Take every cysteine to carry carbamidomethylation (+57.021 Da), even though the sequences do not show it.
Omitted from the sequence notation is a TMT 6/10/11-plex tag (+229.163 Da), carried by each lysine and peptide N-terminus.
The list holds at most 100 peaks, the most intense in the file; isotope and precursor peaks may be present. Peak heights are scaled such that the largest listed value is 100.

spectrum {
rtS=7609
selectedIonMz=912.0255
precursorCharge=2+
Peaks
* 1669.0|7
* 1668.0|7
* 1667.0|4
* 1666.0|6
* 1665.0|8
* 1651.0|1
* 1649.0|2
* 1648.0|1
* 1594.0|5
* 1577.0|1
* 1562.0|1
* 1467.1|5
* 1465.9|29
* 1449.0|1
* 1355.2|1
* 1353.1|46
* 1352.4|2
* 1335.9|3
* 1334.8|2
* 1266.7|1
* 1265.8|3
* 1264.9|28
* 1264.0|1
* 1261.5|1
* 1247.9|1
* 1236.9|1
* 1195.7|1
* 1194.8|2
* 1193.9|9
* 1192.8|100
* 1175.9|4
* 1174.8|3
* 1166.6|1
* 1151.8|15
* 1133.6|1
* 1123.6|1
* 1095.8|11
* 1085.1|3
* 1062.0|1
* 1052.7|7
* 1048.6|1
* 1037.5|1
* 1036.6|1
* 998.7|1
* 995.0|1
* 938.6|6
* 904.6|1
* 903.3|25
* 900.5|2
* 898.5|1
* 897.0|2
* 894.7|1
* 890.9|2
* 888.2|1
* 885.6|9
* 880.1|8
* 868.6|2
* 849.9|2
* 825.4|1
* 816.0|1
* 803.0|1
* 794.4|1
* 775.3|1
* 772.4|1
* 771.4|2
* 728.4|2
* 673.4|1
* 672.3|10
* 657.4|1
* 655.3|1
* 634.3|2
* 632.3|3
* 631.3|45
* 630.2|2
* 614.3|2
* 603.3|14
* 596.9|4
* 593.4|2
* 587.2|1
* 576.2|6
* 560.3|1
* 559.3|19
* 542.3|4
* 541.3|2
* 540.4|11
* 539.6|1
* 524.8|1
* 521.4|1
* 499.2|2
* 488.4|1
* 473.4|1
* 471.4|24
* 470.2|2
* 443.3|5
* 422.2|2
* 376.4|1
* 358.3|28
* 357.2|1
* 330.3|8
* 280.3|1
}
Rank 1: QICPPINVLPSLSR
How sure: 0.99
Formula: C78[13C]4H140N21[15N]O22S | Precursor mass error: +1.5 ppm | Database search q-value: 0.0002 | Protein: Vacuolar proton pump subunit B (PAPYR_10012, A0ABQ8U8N5) | Residues: 344-357 | Taxon: Paratrimastix pyriformis
Peak identities: y5 at 559.3, y6 +L at 672.3, y7 +V at 771.4, y8 +N at 885.6, y10 +PI at 1095.8, y11 +P at 1192.8, y11^2+ at 596.9, y12 +C at 1353.1, y13 +I at 1465.9, b1 +Q at 358.3, b2 +I at 471.4, b3 +C at 631.3, b6 +PPI at 938.6, b7 +N at 1052.7, b8 +V at 1151.8, b9 +L at 1264.9, b13 at 1649.0, y5-NH3 at 542.3, y11-H2O at 1174.8, y11-NH3 at 1175.9, y12-NH3 at 1335.9, a1 at 330.3, a3 at 603.3, precursor-H2O^2+ at 903.3, y5 isotope at 560.3, b3 isotope at 632.3, y6 isotope at 673.4, y7 isotope at 772.4, y11 isotope at 1193.9, b9 isotope at 1265.8, y13 isotope at 1467.1

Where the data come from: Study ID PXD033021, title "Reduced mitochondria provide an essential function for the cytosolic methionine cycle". The sample was sourced from Paratrimastix pyriformis. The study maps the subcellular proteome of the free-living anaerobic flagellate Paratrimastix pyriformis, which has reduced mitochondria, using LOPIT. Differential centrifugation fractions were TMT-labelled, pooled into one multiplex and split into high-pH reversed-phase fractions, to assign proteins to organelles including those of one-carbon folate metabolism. Experimental condition: material: cells; tmt channels: differential centrifugation subcellular fractions (LOPIT). Peptides were generated by digestion with trypsin. Instrument: Orbitrap Fusion, CID. Fragment tolerance: 0.5 m/z.